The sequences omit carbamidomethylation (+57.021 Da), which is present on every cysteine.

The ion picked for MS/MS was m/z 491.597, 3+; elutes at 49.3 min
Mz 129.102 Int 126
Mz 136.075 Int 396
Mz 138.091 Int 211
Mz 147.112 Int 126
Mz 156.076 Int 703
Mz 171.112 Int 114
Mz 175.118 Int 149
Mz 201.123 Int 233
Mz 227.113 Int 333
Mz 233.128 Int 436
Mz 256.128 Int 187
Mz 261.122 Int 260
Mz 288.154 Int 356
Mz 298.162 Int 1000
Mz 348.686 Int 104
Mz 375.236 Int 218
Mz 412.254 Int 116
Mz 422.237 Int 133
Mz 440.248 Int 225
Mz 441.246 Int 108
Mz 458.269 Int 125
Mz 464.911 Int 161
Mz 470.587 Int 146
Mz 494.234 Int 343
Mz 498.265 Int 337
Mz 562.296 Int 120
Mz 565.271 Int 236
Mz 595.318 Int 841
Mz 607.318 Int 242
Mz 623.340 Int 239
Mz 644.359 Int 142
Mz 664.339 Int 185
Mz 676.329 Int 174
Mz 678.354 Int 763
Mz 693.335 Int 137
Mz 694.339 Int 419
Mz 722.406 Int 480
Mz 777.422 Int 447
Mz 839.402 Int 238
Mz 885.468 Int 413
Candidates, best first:
  LGAHDIAVTPGTLAH: firm
Modified residues: none
Formula: C65H105N19O20
Theoretical neutral mass: 1471.7783 Da
Intensity explained: 51%
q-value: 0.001
From protein: CTP synthase (pyrG, A0A060HNG8)
Residues: 444-458
Species: Nitrososphaera viennensis
Observed mass: 1471.769 Da
Termini: one end was not made by the enzyme
Stretches of unproven order: L1-G2, A3-D5, T12-L13
Annotation:
156.08 → y1
227.11 → y2
441.25 → y4
498.27 → y5
595.32 → y6
298.16 → y6++
348.69 → y7++
171.11 → b2
494.23 → b5
607.32 → b6
678.35 → b7
777.42 → b8
201.12 → int. VT
256.13 → int. TPG
440.25 → int. PGTLA

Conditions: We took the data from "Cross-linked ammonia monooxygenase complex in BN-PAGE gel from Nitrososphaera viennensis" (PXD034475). Taxon: Nitrososphaera viennensis EN76. Sample details: strain: EN76; material: membrane protein complex (ammonia monooxygenase band); treatment: DSSO cross-linking; medium: freshwater medium with ammonium chloride and pyruvate, continuous culture; extract: DDM membrane extract, BN-PAGE band 7. The peptides result from digestion with trypsin. Fragmentation: HCD; instrument: Q Exactive HF.